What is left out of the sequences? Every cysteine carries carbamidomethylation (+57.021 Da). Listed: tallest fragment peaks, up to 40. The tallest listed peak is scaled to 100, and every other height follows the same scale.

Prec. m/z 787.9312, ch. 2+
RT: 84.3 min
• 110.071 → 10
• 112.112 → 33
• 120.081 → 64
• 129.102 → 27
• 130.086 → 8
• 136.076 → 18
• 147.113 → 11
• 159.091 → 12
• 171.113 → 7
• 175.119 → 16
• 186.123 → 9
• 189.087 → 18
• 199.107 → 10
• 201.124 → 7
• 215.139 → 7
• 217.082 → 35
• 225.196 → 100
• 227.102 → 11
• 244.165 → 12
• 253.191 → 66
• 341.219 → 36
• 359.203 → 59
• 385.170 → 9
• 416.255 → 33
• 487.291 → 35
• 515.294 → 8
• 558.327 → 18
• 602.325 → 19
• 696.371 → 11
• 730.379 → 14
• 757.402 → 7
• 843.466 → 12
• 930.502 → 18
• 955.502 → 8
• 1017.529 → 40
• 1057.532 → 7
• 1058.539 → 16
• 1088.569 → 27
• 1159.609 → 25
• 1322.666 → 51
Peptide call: (+26)-LIYAASSLQSGVPSR
Certainty: 80%
Measured neutral mass: 1573.848 Da
Peaks accounted for:
• 110.071 → 10 <?>
• 112.112 → 33 <a1>
• 120.081 → 64 <?>
• 129.102 → 27 <?>
• 130.086 → 8 <?>
• 136.076 → 18 <immonium Y>
• 147.113 → 11 <?>
• 159.091 → 12 <?>
• 171.113 → 7 <?>
• 175.119 → 16 <y1>
• 186.123 → 9 <?>
• 189.087 → 18 <?>
• 199.107 → 10 <?>
• 201.124 → 7 <int. SL>
• 215.139 → 7 <?>
• 217.082 → 35 <?>
• 225.196 → 100 <a2>
• 227.102 → 11 <?>
• 244.165 → 12 <?>
• 253.191 → 66 <b2>
• 341.219 → 36 <?>
• 359.203 → 59 <y3>
• 385.170 → 9 <?>
• 416.255 → 33 <b3>
• 487.291 → 35 <b4>
• 515.294 → 8 <y5>
• 558.327 → 18 <b5>
• 602.325 → 19 <y6>
• 696.371 → 11 <?>
• 730.379 → 14 <y7>
• 757.402 → 7 <?>
• 843.466 → 12 <y8>
• 930.502 → 18 <y9>
• 955.502 → 8 <?>
• 1017.529 → 40 <y10>
• 1057.532 → 7 <?>
• 1058.539 → 16 <?>
• 1088.569 → 27 <y11>
• 1159.609 → 25 <y12>
• 1322.666 → 51 <y13>

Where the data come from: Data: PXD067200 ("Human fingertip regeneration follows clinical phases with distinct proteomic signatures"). The specimen is from Homo sapiens. Sample details: material: wound fluid; clinical group: fingertip amputation wound; treatment: silicone finger cap. Digestion was done with trypsin. Data were collected on Q Exactive HF.